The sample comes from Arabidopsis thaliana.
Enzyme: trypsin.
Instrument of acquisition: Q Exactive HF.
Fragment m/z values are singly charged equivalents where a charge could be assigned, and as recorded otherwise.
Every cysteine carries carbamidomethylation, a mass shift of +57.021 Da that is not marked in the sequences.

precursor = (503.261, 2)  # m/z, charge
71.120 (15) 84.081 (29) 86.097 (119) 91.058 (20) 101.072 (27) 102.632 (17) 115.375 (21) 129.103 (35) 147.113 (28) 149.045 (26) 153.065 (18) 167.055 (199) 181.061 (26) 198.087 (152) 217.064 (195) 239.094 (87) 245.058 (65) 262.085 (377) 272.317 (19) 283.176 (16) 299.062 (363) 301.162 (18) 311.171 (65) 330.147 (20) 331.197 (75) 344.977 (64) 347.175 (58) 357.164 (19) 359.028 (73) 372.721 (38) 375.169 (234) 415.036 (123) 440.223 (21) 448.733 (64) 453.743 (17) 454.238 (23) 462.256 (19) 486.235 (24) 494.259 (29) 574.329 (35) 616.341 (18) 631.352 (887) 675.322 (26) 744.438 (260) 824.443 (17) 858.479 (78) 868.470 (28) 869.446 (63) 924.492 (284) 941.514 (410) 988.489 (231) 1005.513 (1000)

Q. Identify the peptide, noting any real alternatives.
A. M[+15.9949]NIGSRPSK
Probability: 99%

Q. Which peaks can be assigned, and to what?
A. 147.113 = y1; 331.197 = y3; 574.329 = y5; 631.352 = y6; 744.438 = y7; 372.721 = y7(2+); 858.479 = y8; 262.085 = b2; 375.169 = b3; 675.322 = b6; 129.103 = y1-H2O; 198.087 = b2-CH4SO; 245.058 = b2-NH3; 311.171 = b3-CH4SO; 347.175 = a3; 494.259 = p-H2O(2+); 1005.513 = p; 301.162 = internal GSR; 84.081 = K-NH3 immonium; 86.097 = L/I immonium